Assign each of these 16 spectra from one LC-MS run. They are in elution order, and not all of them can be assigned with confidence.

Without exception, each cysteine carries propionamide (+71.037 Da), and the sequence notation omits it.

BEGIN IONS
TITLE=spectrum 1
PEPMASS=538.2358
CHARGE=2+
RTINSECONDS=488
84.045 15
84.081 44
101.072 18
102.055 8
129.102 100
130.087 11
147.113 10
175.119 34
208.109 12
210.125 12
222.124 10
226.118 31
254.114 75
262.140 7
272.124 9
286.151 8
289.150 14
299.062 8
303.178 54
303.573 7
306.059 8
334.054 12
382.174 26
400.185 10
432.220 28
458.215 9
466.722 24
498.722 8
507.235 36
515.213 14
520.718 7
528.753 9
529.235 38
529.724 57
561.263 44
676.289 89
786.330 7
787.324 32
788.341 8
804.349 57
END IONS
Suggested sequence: [Formyl]-DKQDEEQR (confidence 90%)
Bonds covered: 7 of 7 | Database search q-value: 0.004 | Protein: Calreticulin (CALR, P52193) | Residues whose order the peaks leave open: none
Ion assignments: {"175.119": "y1", "303.178": "y2", "432.220": "y3", "561.263": "y4", "676.289": "y5", "804.349": "y6", "466.722": "y7(2+)", "272.124": "b2", "400.185": "b3", "515.213": "b4", "286.151": "y2-NH3", "787.324": "y6-NH3", "458.215": "y7-NH3(2+)", "254.114": "b2-H2O", "382.174": "b3-H2O", "529.235": "p-H2O(2+)", "529.724": "p-NH3(2+)", "84.045": "imm E-H2O", "84.081": "imm K-NH3", "101.072": "imm Q", "102.055": "imm E"}

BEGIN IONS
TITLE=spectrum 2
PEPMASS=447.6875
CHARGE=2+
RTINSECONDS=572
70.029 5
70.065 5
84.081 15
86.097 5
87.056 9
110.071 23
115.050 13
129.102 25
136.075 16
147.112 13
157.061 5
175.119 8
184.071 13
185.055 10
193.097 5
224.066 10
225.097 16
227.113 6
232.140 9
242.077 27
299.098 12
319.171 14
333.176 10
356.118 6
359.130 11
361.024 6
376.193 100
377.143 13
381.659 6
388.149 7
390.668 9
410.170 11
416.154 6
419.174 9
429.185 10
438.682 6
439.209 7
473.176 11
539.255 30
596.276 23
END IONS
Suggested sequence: GGSD[Dehydrated]GYGSGR (confidence 70%); else GGS[Dehydrated]DGYGSGR (confidence 15%)
Ion assignments (first sequence): {"175.119": "y1", "232.140": "y2", "319.171": "y3", "376.193": "y4", "539.255": "y5", "596.276": "y6", "390.668": "y8(2+)", "419.174": "y9(2+)", "115.050": "b2", "299.098": "b4", "356.118": "b5", "381.659": "y8-H2O(2+)", "410.170": "y9-H2O(2+)", "184.071": "b3-H2O", "87.056": "a2", "438.682": "p-H2O(2+)", "157.061": "internal-SD[Dehydrated]-CO", "185.055": "internal-SD[Dehydrated]", "224.066": "internal-GSD[Dehydrated]-H2O", "242.077": "internal-GSD[Dehydrated]", "136.075": "imm Y"}

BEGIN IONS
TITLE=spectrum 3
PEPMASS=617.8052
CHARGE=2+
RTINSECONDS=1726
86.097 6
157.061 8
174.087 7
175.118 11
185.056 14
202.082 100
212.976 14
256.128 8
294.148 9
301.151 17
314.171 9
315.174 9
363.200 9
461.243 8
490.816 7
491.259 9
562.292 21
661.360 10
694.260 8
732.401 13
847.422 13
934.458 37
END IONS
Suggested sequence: SNVSDAVTQSAR (confidence 75%); else anything else (confidence 25%)
Ion assignments: {"175.118": "y1", "461.243": "y4", "562.292": "y5", "661.360": "y6", "732.401": "y7", "847.422": "y8", "934.458": "y9", "202.082": "b2", "301.151": "b3", "315.174": "y3-H2O", "185.056": "b2-NH3", "174.087": "a2"}

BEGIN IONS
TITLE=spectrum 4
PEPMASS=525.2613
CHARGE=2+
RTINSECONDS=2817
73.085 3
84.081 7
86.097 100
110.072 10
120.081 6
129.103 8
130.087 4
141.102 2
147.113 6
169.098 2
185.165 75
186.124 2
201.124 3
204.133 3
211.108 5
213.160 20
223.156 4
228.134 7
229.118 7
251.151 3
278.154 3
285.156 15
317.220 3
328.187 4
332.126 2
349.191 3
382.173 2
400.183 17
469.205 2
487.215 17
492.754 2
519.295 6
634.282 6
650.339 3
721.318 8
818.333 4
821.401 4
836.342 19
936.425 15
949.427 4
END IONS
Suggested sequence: IN[Deamidated]GNMGLAMK (confidence 90%); else INGN[Deamidated]MGLAMK (confidence 5%)
Bonds covered: 7 of 9 | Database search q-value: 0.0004 | Protein: Sterol carrier protein 2 (SCP2, P07857) | Residues whose order the peaks leave open: G3-N4, G6-L7
Ion assignments (first sequence): {"147.113": "y1", "278.154": "y2", "349.191": "y3", "519.295": "y5", "650.339": "y6", "821.401": "y8", "936.425": "y9", "229.118": "b2", "400.183": "b4", "129.103": "y1-H2O", "130.087": "y1-NH3", "211.108": "b2-H2O", "382.173": "b4-H2O", "201.124": "a2", "84.081": "imm K-NH3", "86.097": "imm L/I"}

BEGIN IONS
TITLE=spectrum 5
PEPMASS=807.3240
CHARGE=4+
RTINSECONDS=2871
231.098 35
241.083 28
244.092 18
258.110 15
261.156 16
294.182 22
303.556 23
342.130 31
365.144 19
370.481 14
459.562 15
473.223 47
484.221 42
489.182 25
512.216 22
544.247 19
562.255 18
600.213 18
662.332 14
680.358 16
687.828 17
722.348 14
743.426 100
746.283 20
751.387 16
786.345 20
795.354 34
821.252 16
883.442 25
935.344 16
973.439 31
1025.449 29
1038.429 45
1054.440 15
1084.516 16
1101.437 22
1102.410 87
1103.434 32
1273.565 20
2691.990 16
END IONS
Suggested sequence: TEEEEQDQEEEEMTNTPVHSQHDPEDL isolated at M+1 (confidence 40%); else TEEEEQDQ[Deamidated]EEEEMTNTPVHSQHDPEDL (confidence 35%); else TEEEEQDQEEEEMTN[Deamidated]TPVHSQHDPEDL (confidence 5%); else anything else (confidence 20%)
Protein: Protein canopy homolog 4 (CNPY4, Q3SWX1)
Ion assignments (first sequence): {"473.223": "y4", "1273.565": "y11", "687.828": "y12(2+)", "795.354": "y14(2+)", "1054.440": "y18(2+)", "231.098": "b2", "489.182": "b4", "746.283": "b6", "786.345": "y14-H2O(2+)", "342.130": "b3-H2O", "600.213": "b5-H2O"}

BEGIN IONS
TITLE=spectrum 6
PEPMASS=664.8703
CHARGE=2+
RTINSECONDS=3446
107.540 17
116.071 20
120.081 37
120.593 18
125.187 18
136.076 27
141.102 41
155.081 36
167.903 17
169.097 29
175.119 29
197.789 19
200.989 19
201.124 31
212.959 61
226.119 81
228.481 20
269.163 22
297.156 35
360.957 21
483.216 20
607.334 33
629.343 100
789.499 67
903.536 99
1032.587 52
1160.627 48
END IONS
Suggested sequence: APGAEGGPPLRPLP (confidence 99%)
Bonds covered: 8 of 13 | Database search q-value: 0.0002 | Protein: Cation-independent mannose-6-phosphate receptor (IGF2R, P08169) | Residues whose order the peaks leave open: P8-L13
Ion assignments: {"116.071": "y1", "789.499": "y7", "903.536": "y9", "1032.587": "y10", "1160.627": "y12", "629.343": "y13(2+)", "169.097": "b2", "226.119": "b3", "297.156": "b4", "483.216": "b6", "607.334": "b13(2+)", "141.102": "a2", "269.163": "a4", "155.081": "internal-PG"}

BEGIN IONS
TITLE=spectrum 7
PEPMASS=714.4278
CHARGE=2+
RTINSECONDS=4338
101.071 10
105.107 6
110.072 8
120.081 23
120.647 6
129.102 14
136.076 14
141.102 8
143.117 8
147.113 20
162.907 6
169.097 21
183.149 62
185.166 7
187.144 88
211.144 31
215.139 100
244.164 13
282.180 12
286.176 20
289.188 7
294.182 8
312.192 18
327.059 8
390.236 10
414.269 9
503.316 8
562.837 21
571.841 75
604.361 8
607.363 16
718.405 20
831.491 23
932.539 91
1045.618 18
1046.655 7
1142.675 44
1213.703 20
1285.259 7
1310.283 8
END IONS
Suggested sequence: TLAPITLNTITAAK (confidence 99%)
Bonds covered: 11 of 13 | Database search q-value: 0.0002 | Protein: Electron transfer flavoprotein subunit alpha, mitochondrial (ETFA, Q2KJE4) | Residues whose order the peaks leave open: T1-L2
Ion assignments: {"147.113": "y1", "289.188": "y3", "390.236": "y4", "503.316": "y5", "604.361": "y6", "718.405": "y7", "831.491": "y8", "932.539": "y9", "1045.618": "y10", "1142.675": "y11", "571.841": "y11(2+)", "1213.703": "y12", "607.363": "y12(2+)", "215.139": "b2", "286.176": "b3", "129.102": "y1-H2O", "562.837": "y11-H2O(2+)", "187.144": "a2", "141.102": "internal-AP-CO", "169.097": "internal-AP", "183.149": "internal-PI-CO", "211.144": "internal-PI", "282.180": "internal-LAP", "294.182": "internal-PIT-H2O", "312.192": "internal-PIT"}

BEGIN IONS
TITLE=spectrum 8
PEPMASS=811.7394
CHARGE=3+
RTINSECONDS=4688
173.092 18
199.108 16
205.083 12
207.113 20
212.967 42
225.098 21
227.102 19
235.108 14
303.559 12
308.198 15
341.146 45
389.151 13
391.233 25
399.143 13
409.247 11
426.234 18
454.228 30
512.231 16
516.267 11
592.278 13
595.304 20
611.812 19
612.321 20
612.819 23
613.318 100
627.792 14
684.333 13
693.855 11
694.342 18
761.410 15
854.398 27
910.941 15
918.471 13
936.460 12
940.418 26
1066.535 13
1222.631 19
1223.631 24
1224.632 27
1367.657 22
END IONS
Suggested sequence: SHCIAEVEKDAIPENLPPLTAD (confidence 99%)
Bonds covered: 11 of 21 | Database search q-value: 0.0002 | Protein: Albumin (ALB, P02769) | Residues whose order the peaks leave open: S1-H2, A5-E8, K9-D10, P13-N15, P18-T20, A21-D22
Ion assignments: {"205.083": "y2", "516.267": "y5", "613.318": "y6", "1066.535": "y10", "225.098": "b2", "399.143": "b3", "512.231": "b4", "940.418": "b8", "592.278": "b10(2+)", "627.792": "b11(2+)", "1367.657": "b12", "684.333": "b12(2+)", "854.398": "b15(2+)", "910.941": "b16(2+)", "595.304": "y6-H2O", "173.092": "internal-TA", "199.108": "internal-PE-CO", "227.102": "internal-PE", "308.198": "internal-LPP", "341.146": "internal-PEN", "409.247": "internal-PPLT", "454.228": "internal-IPEN"}

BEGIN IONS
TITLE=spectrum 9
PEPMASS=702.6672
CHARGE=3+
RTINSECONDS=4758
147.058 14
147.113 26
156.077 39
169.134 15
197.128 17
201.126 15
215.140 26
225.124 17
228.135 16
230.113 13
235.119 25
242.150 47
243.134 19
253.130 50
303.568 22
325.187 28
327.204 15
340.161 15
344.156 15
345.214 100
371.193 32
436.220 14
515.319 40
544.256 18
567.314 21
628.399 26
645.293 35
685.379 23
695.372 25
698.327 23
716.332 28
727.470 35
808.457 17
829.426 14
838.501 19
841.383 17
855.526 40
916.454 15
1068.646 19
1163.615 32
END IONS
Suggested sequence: IWDM[Oxidation]TPVVGCSLATGFSPH isolated at M+1 (confidence 70%); else IW[Oxidation]DMTPVVGCSLATGFSPH isolated at M+1 (confidence 15%); else anything else (confidence 15%)
Protein: WD repeat and FYVE domain-containing protein 1 (WDFY1, Q2KIY3)
Ion assignments (first sequence): {"156.077": "y1", "253.130": "y2", "340.161": "y3", "544.256": "y5", "645.293": "y6", "716.332": "y7", "829.426": "y8", "916.454": "y9", "235.119": "y2-H2O", "698.327": "y7-H2O", "841.383": "b7-H2O", "230.113": "internal-ATG"}

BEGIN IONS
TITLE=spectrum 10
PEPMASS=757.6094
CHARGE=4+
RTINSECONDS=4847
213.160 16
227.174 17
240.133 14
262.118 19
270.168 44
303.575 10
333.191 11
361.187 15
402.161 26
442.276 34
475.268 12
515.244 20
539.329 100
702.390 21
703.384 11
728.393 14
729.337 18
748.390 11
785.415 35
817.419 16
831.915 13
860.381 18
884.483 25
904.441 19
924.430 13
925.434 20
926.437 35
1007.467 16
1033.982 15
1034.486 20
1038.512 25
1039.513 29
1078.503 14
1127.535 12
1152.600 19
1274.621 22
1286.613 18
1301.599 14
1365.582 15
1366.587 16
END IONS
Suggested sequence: SGDAAIVDMVPGKPM[Oxidation]CVESFSDYPPLGR isolated at M+2 (confidence 55%); else SGDAAIVDMVP[Oxidation]GKPMCVESFSDYPPLGR isolated at M+2 (confidence 35%); else anything else (confidence 10%)
Ion assignments (first sequence): {"442.276": "y4", "539.329": "y5", "270.168": "y5(2+)", "702.390": "y6", "817.419": "y7", "904.441": "y8", "1033.982": "y18(2+)", "402.161": "b5", "515.244": "b6", "729.337": "b8", "860.381": "b9", "1034.486": "y9-NH3", "213.160": "internal-IV"}

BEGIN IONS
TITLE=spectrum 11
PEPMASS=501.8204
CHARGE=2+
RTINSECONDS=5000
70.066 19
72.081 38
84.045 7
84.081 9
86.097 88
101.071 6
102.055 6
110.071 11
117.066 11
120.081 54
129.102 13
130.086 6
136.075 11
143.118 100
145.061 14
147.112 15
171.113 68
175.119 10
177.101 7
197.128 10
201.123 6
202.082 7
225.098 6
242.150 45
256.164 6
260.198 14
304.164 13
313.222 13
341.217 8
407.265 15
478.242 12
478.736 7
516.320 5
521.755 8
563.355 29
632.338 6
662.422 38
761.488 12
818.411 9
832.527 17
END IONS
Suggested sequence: GLAVVGVFLK (confidence 98%)
Bonds covered: 7 of 9 | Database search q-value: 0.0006 | Residues whose order the peaks leave open: G1-L2, G6-V7
Ion assignments: {"147.112": "y1", "260.198": "y2", "407.265": "y3", "563.355": "y5", "662.422": "y6", "761.488": "y7", "832.527": "y8", "171.113": "b2", "242.150": "b3", "341.217": "b4", "129.102": "y1-H2O", "130.086": "y1-NH3", "143.118": "a2", "313.222": "a4", "256.164": "internal-VVG", "304.164": "internal-GVF", "72.081": "imm V", "84.081": "imm K-NH3", "86.097": "imm L/I", "120.081": "imm F"}

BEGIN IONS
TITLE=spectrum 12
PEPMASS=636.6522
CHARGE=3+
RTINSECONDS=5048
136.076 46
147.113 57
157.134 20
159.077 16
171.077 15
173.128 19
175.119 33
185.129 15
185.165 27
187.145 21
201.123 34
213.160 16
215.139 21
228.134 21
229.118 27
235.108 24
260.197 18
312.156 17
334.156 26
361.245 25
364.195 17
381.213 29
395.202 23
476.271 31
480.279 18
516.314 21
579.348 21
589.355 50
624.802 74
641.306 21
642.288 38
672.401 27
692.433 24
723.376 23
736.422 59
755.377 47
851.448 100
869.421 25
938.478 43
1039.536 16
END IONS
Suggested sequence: LN[Deamidated]EHFLNTSDFLDTIK (confidence 90%)
Bonds covered: 12 of 15 | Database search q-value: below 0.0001 | Protein: Isocitrate dehydrogenase [NADP], mitochondrial (IDH2, Q04467) | Residues whose order the peaks leave open: L1-N2, E3-F5
Ion assignments: {"147.113": "y1", "260.197": "y2", "361.245": "y3", "476.271": "y4", "589.355": "y5", "736.422": "y6", "851.448": "y7", "938.478": "y8", "1039.536": "y9", "229.118": "b2", "642.288": "b5", "755.377": "b6", "869.421": "b7", "201.123": "a2", "187.145": "internal-TI-CO", "215.139": "internal-TI", "228.134": "internal-LN"}

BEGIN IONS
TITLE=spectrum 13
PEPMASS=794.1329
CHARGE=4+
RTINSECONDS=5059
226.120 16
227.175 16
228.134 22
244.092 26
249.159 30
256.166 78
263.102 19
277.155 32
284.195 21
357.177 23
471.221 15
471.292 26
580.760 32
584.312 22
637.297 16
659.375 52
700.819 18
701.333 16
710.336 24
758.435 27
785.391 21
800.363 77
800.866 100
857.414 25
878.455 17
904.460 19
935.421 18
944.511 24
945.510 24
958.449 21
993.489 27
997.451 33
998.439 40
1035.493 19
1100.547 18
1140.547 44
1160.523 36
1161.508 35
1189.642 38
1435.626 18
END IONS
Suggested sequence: KGDVVHCWYTGTLQDGTVFDTNIQTSSK isolated at M+2 (confidence 60%); else anything else (confidence 40%)
Ion assignments: {"878.455": "y8", "993.489": "y9", "1140.547": "y10", "700.819": "b12-H2O(2+)", "958.449": "b17-NH3(2+)"}

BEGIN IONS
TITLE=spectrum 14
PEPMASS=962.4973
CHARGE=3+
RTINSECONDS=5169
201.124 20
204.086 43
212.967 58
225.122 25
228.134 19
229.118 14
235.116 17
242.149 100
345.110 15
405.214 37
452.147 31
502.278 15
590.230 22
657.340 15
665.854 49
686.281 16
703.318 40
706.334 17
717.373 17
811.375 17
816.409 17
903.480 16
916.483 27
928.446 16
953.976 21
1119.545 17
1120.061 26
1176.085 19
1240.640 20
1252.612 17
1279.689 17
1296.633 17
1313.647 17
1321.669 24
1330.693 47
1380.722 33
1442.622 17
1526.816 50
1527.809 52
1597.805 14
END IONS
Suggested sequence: LQYLQGDYAPHAPVPPLEEVYSLQR isolated at M+2 (confidence 90%)
Bonds covered: 6 of 24 | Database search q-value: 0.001 | Protein: Unconventional myosin-X (MYO10, P79114) | Residues whose order the peaks leave open: L1-Q2, L4-Q5, G6-A9, P10-A12, P13-V14, P15-R25
Ion assignments: {"1330.693": "y11", "665.854": "y11(2+)", "1526.816": "y13", "916.483": "y16(2+)", "1119.545": "y20(2+)", "1321.669": "y23(2+)", "242.149": "b2", "405.214": "b3", "657.340": "y11-NH3(2+)", "225.122": "b2-NH3", "502.278": "internal-PHAPV", "1527.809": "y13 isotope"}

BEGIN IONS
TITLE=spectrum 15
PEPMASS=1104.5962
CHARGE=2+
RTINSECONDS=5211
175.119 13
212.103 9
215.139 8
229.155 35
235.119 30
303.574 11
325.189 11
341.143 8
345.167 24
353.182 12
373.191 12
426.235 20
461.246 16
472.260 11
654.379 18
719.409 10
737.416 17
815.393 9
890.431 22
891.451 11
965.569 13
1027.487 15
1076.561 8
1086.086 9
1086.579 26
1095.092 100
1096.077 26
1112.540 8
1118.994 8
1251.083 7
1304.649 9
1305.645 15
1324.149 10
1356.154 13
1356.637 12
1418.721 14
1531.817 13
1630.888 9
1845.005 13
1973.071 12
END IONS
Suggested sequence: HPQTIVLLN[Deamidated]DLATTLDTQGR isolated at M+1 (confidence 80%); else HPQTIVLLNDLATTLDTQGR isolated at M+2 (confidence 5%); else anything else (confidence 15%)
Protein: Tetratricopeptide repeat domain 19 (TTC19, A0AAA9SNM2)
Ion assignments (first sequence): {"175.119": "y1", "461.246": "y4", "891.451": "y8", "1305.645": "y12", "1418.721": "y13", "1531.817": "y14", "1630.888": "y15", "1845.005": "y17", "1973.071": "y18", "235.119": "b2", "345.167": "b3-H2O", "1095.092": "p-H2O(2+)", "215.139": "internal-TI"}

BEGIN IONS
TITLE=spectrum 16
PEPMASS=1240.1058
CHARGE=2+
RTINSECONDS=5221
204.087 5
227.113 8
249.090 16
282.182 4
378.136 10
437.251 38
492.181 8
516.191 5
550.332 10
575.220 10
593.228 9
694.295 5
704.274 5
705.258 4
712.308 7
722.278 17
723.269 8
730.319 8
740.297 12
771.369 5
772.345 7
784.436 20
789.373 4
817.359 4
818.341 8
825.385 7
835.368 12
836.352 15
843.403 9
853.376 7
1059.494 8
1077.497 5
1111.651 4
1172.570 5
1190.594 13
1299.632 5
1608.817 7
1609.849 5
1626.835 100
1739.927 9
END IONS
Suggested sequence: M[Oxidation]TENTFIPTSDDTLISFLPLAH (confidence 99%)
Bonds covered: 11 of 21 | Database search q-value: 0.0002 | Protein: Long-chain-fatty-acid--CoA ligase (ACSL1, A0AAA9TPD6) | Residues whose order the peaks leave open: M1-T2, P8-D12, T13-I15, S16-F17, P19-L20, A21-H22
Ion assignments: {"227.113": "y2", "437.251": "y4", "550.332": "y5", "784.436": "y7", "1111.651": "y10", "1626.835": "y15", "1739.927": "y16", "249.090": "b2", "378.136": "b3", "492.181": "b4", "593.228": "b5", "740.297": "b6", "853.376": "b7", "1608.817": "y15-H2O", "575.220": "b5-H2O", "722.278": "b6-H2O", "723.269": "b6-NH3", "789.373": "b7-CH4SO", "835.368": "b7-H2O", "836.352": "b7-NH3", "825.385": "a7", "282.182": "internal-PLA", "516.191": "internal-PTSDD"}

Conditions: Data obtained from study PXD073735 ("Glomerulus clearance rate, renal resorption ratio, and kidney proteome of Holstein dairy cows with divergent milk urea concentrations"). Source organism: Bos taurus. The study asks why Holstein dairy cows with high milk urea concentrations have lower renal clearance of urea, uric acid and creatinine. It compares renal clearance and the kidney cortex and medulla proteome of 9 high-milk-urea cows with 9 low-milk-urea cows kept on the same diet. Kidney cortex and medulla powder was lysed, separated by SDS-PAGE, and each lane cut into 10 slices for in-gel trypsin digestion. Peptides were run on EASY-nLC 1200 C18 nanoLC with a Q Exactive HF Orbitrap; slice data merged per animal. The sample: strain: German Holstein; material: kidney cortex and medulla; medium: total mixed ration, 15% crude protein. Enzymatic digestion was performed using trypsin. Spectra from Q Exactive HF.